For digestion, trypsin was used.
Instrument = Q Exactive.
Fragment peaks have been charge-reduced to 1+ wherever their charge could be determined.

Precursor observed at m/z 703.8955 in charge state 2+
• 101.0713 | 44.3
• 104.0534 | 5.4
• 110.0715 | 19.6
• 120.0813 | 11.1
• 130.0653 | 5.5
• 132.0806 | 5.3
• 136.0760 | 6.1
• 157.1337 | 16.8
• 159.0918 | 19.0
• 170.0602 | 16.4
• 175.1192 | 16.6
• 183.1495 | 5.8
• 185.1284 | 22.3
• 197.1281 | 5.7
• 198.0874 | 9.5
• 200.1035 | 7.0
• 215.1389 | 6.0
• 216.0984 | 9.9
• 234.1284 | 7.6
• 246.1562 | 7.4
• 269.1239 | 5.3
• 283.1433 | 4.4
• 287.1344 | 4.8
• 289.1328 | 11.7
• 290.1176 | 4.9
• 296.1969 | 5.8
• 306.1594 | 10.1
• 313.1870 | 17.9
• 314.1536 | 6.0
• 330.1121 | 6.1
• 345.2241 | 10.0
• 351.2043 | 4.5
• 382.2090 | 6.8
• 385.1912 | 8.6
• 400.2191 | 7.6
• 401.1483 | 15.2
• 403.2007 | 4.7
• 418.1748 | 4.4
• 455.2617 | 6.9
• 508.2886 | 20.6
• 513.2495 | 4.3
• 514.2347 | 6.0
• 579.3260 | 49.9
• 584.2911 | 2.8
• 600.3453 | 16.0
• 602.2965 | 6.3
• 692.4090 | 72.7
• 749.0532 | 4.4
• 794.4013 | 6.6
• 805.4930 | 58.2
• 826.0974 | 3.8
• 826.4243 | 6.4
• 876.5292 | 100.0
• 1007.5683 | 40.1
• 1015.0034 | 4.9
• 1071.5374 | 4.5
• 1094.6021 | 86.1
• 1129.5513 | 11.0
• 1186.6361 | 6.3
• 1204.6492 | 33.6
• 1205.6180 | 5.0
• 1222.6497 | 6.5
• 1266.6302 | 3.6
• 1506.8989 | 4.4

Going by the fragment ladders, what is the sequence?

The precursor's neutral mass is 1405.776 Da, given m/z 703.8955 and charge 2+.

y ladder, starting at 19.018 for water plus a proton, read from the C-terminus:
y1 175.1192: +156.1014 = R
y2 246.1562: +71.0370 = A
y3 345.2241: +99.0679 = V
y4 508.2886: +163.0645 = Y
y5 579.3260: +71.0374 = A
y6 692.4090: +113.0830 = L/I
y7 805.4930: +113.0840 = L/I
y8 876.5292: +71.0362 = A
y9 1007.5683: +131.0391 = M
y10 1094.6021: +87.0338 = S
Intact peptide (MH+) less the final y ion: 312.18 = residues not identified by this step

Stepping through the b ions from the N-terminus, beginning from a proton (1.007):
b2 185.1284: +184.1211 = tentatively A + L/I, order unknown
b3 313.1870: +128.0586 = Q
b4 400.2191: +87.0321 = S
b6 602.2965: +202.0774 = tentatively A + M, or D + S, or T + T, order unknown

What the steps support is (184.1211 Da)QSMALLAYVAR; they leave the rest open. Leu and Ile weigh the same, so both are written L.

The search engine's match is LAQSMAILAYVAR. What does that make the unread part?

184.1211 Da is LA, whose residues add up to 184.121.
The peptide's calculated mass is 1405.775 Da.

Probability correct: 0.99
Peak annotations: 876.5292: y8, 1094.6021: y10, 692.4090: y6, 805.4930: y7, 579.3260: y5, 101.0713: immonium Q, 1007.5683: y9, 1204.6492: y11-H2O, 185.1284: b2, 508.2886: y4, 313.1870: b3, 157.1337: a2, 175.1192: y1, 345.2241: y3, 216.0984: internal-QS, 198.0874: internal-QS-H2O, 400.2191: b4, 246.1562: y2, 200.1035: internal-AQ, 382.2090: b4-H2O, 602.2965: b6, 136.0760: immonium Y, 514.2347: b5-NH3, 104.0534: immonium M, 269.1239: internal-AQS-H2O, 290.1176: internal-SMA, 287.1344: internal-AQS, 403.2007: internal-SMAI, 418.1748: internal-AQSM, 513.2495: b5-H2O, 584.2911: b6-H2O